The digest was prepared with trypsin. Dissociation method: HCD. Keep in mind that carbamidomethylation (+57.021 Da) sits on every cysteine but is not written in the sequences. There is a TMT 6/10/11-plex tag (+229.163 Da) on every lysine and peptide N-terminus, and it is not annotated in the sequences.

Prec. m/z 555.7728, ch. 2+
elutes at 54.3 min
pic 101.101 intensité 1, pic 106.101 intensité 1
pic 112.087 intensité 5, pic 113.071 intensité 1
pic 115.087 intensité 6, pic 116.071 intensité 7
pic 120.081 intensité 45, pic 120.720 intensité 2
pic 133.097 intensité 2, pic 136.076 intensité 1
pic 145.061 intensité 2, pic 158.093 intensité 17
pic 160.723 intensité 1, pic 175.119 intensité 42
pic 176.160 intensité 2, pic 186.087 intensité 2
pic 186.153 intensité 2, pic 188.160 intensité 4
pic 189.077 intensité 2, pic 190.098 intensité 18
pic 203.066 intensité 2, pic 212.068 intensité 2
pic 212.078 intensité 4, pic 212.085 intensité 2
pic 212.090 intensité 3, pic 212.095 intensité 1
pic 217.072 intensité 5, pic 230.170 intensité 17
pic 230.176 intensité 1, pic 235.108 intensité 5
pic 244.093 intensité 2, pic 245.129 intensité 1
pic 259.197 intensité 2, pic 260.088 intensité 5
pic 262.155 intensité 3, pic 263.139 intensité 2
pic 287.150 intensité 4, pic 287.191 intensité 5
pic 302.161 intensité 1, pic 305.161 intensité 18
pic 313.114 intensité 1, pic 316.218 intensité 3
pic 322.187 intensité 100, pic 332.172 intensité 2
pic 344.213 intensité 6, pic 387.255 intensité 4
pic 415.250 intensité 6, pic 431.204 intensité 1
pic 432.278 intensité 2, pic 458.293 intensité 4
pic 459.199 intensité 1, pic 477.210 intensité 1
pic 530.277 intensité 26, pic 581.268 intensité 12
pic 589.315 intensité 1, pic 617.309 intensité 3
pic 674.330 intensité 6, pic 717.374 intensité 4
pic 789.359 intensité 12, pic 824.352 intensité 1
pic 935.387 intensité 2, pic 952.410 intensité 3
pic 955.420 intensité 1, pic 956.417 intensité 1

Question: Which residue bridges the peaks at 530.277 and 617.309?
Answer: Subtraction gives 87.032, which matches the residue mass of serine (S) (87.032).

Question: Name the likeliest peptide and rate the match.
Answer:
  GGADSGDFR 99%

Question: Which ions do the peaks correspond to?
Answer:
- 175.119: y1
- 322.187: y2
- 581.268: y5
- 824.352: y8
- 287.191: b1
- 344.213: b2
- 415.250: b3
- 530.277: b4
- 617.309: b5
- 674.330: b6
- 789.359: b7
- 158.093: y1-NH3
- 305.161: y2-NH3
- 477.210: y4-NH3
- 259.197: a1
- 316.218: a2
- 387.255: a3
- 589.315: a5
- 145.061: SG internal
- 203.066: DS internal
- 244.093: GAD internal
- 260.088: DSG internal
- 112.087: R-NH3 immonium
- 120.081: F immonium
- 230.170: tag ion

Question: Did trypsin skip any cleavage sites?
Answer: No.